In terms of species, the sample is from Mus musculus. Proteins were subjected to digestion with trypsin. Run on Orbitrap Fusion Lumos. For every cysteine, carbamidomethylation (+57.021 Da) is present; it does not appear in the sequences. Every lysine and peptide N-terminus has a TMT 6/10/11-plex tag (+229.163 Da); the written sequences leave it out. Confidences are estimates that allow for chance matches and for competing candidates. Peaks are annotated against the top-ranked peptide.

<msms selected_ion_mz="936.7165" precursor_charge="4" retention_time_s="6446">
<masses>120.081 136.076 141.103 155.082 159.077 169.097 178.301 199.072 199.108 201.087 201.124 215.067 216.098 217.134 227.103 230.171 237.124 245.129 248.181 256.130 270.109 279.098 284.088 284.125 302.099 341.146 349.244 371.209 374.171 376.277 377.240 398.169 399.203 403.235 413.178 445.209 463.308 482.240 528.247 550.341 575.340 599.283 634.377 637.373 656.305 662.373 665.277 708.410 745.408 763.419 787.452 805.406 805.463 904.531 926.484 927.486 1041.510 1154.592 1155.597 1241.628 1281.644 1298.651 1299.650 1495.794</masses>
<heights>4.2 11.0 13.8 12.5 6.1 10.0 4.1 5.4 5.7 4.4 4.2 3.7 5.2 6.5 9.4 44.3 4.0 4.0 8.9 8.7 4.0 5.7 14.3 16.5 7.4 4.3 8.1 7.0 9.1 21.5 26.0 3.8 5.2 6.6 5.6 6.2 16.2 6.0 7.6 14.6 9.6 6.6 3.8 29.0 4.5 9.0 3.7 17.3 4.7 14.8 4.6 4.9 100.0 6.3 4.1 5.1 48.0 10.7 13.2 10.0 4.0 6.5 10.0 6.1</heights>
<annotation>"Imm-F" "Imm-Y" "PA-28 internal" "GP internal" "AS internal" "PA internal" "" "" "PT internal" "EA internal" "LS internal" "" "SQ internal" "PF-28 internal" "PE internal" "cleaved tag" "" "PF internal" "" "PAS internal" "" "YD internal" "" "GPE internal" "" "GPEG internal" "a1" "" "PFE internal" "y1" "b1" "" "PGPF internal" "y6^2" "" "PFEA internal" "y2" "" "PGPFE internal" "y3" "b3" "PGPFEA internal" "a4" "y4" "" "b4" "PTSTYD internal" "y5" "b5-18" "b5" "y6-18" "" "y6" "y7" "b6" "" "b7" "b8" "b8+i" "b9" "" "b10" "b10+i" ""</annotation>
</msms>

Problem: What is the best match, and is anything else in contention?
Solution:
1. FPTSTYDLSGPEGPGPFEASQSAESAVPASSSK (0.99)